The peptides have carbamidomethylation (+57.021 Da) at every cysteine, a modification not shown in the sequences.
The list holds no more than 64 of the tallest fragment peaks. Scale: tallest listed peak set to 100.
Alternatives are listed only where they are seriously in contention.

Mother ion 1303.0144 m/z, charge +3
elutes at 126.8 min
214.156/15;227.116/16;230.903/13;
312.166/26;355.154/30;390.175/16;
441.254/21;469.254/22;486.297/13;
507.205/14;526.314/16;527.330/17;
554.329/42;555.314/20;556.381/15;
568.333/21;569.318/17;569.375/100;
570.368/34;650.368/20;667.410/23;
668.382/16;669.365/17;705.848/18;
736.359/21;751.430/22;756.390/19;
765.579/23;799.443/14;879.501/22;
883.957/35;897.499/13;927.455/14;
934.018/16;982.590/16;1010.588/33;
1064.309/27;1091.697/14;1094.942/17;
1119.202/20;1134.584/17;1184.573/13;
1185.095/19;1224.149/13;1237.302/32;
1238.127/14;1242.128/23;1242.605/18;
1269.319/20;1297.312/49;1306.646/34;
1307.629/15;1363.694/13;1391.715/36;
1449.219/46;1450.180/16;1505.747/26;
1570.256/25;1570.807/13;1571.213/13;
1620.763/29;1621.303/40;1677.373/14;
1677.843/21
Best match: VVNQLLTELDGLEDTGNVMVIAATNRPDMIDPALIR
Probability: 0.90
Other contenders: none found
PTMs: none; Chemical formula: C168H284N46O56S2; Calculated mass: 3906.0231 Da; Precursor mass error: -0.4 ppm; Intensity explained: 39%; Bond coverage: 11 of 35; Taxon: Haloferax mediterranei; Precursor neutral mass: 3906.021 Da; Order taken from the database: V1-Q4, G11-L12, D14-A23, T24-D31, P32-R36
Annotation: 569.38 (y5), 756.39 (y13²⁺), 1242.13 (y23²⁺), 1306.65 (y24²⁺), 1391.72 (y26²⁺), 1449.22 (y27²⁺), 1505.75 (y28²⁺), 1570.26 (y29²⁺), 1677.37 (y31²⁺), 441.25 (b4), 554.33 (b5), 667.41 (b6), 897.50 (b8), 1010.59 (b9), 751.43 (b7-NH3), 879.50 (b8-H2O), 982.59 (a9), 1297.31 (precursor-NH3³⁺)

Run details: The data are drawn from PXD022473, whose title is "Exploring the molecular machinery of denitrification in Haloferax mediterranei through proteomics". Organism: Haloferax mediterranei ATCC 33500. Recorded for this sample: strain: R-4 (ATCC 33500); material: membrane fraction (detergent micelles); genotype: wild type; treatment: anaerobic with 50 mM nitrate (denitrifying); time: 6 days anaerobic incubation; medium: 20% salt water with 0.5% yeast extract; extract: Triton X-100 solubilised membrane proteins; method: reversed-phase peptide LC, positive ESI QTOF, Auto MS/MS. Proteolytic enzyme: trypsin. Peptides were fragmented with CID.